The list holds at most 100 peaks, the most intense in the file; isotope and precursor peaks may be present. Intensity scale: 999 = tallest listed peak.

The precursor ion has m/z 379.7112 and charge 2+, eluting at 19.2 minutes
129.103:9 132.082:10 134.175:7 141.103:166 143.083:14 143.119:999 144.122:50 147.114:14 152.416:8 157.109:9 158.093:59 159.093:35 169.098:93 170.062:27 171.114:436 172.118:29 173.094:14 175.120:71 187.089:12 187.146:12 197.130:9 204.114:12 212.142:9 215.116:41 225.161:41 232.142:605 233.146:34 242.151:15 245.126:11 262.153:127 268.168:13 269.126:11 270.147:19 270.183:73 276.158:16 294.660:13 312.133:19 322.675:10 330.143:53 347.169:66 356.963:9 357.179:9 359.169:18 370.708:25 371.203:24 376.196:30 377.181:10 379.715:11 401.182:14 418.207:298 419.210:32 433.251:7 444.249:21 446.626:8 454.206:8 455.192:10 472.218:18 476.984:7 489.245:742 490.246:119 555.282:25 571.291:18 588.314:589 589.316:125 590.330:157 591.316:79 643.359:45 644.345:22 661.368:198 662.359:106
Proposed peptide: GIVAADGR, 99%
Modified residues: none | Monoisotopic mass: 757.4083 Da | Mass error: -0.5 ppm | Matched intensity: 76% | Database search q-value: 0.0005 | Protein: Protein 4.1 homolog isoform X1 (LOC113494423, A0A7E5VJS5) | Organism: Trichoplusia ni | Observed mass: 757.408 Da
Identified fragments:
  143.08 internal AA
  143.12 a(2)
  144.12 a(2) 13C
  157.11 y(1)-H2O
  158.09 y(1)-NH3
  171.11 b(2)
  172.12 b(2) 13C
  175.12 y(1)
  215.12 y(2)-NH3
  232.14 y(2)
  233.15 y(2) 13C
  242.15 internal VAA
  245.13 y(5)^2
  270.18 b(3)
  294.66 y(6)^2
  330.14 y(3)-NH3
  347.17 y(3)
  357.18 internal VAAD
  370.71 prec-H2O^2
  371.20 prec-NH3^2
  379.72 prec^2
  401.18 y(4)-NH3
  418.21 y(4)
  419.21 y(4) 13C
  472.22 y(5)-NH3
  489.25 y(5)
  490.25 y(5) 13C
  571.29 y(6)-NH3
  588.31 y(6)
  589.32 y(6) 13C

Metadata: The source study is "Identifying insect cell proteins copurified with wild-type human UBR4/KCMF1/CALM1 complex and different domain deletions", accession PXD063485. Species: Trichoplusia ni. Experimental condition: strain: High Five cells; material: purified recombinant human UBR4/KCMF1/CALM1 complex with copurified insect proteins; extract: HisTrap affinity and size-exclusion purification. Protease used: trypsin. The spectra come from Orbitrap Exploris 480, and fragmentation was by HCD.